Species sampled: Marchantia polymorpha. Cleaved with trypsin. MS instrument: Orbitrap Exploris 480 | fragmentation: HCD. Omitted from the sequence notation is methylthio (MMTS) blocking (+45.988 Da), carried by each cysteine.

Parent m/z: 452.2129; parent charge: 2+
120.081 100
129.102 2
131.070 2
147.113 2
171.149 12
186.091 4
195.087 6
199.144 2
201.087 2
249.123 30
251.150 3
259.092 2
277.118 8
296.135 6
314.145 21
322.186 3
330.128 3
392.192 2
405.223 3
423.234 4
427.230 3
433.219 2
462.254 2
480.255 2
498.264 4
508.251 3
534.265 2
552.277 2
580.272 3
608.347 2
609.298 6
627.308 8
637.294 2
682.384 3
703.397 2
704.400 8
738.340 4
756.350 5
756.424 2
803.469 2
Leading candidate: FEEALHGT, 99%
Mods: none; Molecular formula: C40H58N10O14; Calculated mass: 902.4134 Da; Mass error: -2.4 ppm; Backbone bonds with an ion: 5 of 7; Protein: Sedoheptulose-1,7-bisphosphatase, chloroplastic (AXG93_868s1570, A0A176VK27); Species: Marchantia polymorpha; Neutral mass: 902.411 Da; Order not shown by the fragments: H6-T8
Fragment ions: 314.145 = y3, 427.230 = y4, 498.264 = y5, 627.308 = y6, 756.350 = y7, 277.118 = b2, 296.135 = y3-H2O, 480.255 = y5-H2O, 609.298 = y6-H2O, 738.340 = y7-H2O, 249.123 = a2, 195.087 = internal-HG, 201.087 = internal-EA, 251.150 = internal-LH, 259.092 = internal-EE, 322.186 = internal-ALH, 330.128 = internal-EEA, 120.081 = imm F